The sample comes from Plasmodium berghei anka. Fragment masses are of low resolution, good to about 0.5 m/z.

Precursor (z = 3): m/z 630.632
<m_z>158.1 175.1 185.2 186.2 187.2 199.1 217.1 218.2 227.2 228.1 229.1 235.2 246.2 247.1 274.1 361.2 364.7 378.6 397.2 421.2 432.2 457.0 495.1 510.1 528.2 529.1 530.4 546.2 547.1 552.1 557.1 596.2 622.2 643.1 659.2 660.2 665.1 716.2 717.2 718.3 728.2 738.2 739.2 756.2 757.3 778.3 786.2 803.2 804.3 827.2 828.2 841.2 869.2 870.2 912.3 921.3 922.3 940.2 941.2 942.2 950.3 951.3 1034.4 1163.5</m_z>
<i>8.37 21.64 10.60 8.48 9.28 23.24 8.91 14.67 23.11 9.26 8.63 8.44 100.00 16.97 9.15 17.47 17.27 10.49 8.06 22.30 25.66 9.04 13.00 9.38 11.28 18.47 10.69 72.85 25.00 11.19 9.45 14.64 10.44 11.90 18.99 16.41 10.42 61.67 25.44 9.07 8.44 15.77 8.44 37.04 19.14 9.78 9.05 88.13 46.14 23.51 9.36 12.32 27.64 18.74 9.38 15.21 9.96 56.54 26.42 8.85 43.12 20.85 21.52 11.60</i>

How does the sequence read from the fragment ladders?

With a charge of 3+, the precursor at m/z 630.632 amounts to 1888.874 Da as a neutral molecule.

y ladder, starting at 19.018 for water plus a proton, read from the C-terminus:
y1 175.1: +156.1 = R
y2 246.2: +71.1 = A
y3 361.2: +115.0 = D
y4 432.2: +71.0 = A
y5 546.2: +114.0 = N
y6 659.2: +113.0 = L/I
y7 716.2: +57.0 = G
y8 803.2: +87.0 = S
y9 950.3: +147.1 = F
End of the y ladder to MH+: 939.6 = a gap, left open

b ladder as read from the N-terminus, with a proton (1.007) as the base:
b(n) 495.1: +494.1 = a gap, left open
b(n) 596.2: +101.1 = T
b(n) 756.2: +160.0 = C(+57.02)
b(n) 869.2: +113.0 = L/I
b(n) 940.2: +71.0 = A

Combined: [494.1 Da]TC(+57.02)LAFSGLNADAR. These steps give only the mass of each gap. I and L are not distinguished.

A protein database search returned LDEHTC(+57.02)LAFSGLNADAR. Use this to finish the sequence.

Gap 494.1 -> LDEH (494.213)
Its calculated mass is 1888.874 Da, and the precursor gives 1888.874.

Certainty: confident, 99%
Labelled peaks:
175.1,y_1
246.2,y_2
361.2,y_3
432.2,y_4
546.2,y_5
659.2,y_6
716.2,y_7
803.2,y_8
950.3,y_9
495.1,b_4
596.2,b_5
756.2,b_6
378.6,b_6++
869.2,b_7
940.2,b_8
528.2,y_5-H2O
529.1,y_5-NH3
738.2,b_6-H2O
547.1,y_5 13C
717.2,y_7 13C
739.2,b_6-H2O 13C
757.3,b_6 13C
804.3,y_8 13C
870.2,b_7 13C
941.2,b_8 13C
951.3,y_9 13C